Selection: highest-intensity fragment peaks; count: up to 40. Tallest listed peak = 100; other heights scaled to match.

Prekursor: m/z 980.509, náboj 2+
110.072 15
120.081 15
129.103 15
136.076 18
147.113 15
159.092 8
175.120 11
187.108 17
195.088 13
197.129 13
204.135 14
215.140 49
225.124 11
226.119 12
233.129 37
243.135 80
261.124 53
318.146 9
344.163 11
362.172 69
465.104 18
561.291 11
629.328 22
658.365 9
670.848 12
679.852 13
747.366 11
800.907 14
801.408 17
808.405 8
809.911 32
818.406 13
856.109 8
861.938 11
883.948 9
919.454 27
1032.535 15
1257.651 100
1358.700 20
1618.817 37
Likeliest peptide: ELVPYTPQITAWDLEGK
Assignment confidence: 99%
Mods: none
Elemental formula: C91H138N20O28
Monoisotopic mass: 1958.9989 Da
From protein: Uroplakin-3b (UPK3B, Q9BT76)
Taxon: Homo sapiens
Fragment annotation:
y1 147.113
y2 204.135
y5 561.291
y6 747.366
y7 818.406
y8 919.454
y9 1032.535
y11 1257.651
y11(2+) 629.328
y12 1358.700
y12(2+) 679.852
y14 1618.817
y14(2+) 809.911
b2 243.135
y1-H2O 129.103
y2-NH3 187.108
y12-H2O(2+) 670.848
y14-H2O(2+) 800.907
b2-H2O 225.124
a2 215.140
internal VP 197.129
internal PQ 226.119
internal PY-CO 233.129
internal PY 261.124
internal PYT-H2O 344.163
internal PYT 362.172
imm. Y 136.076
imm. W 159.092
y14-H2O(2+)+i 801.408

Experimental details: The sample is from Homo sapiens. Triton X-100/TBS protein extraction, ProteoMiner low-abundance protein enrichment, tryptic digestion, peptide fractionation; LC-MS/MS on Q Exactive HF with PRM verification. The sample: material: bladder tissue; method: LC-MS/MS, Q Exactive HF. Fragmentation technique: HCD.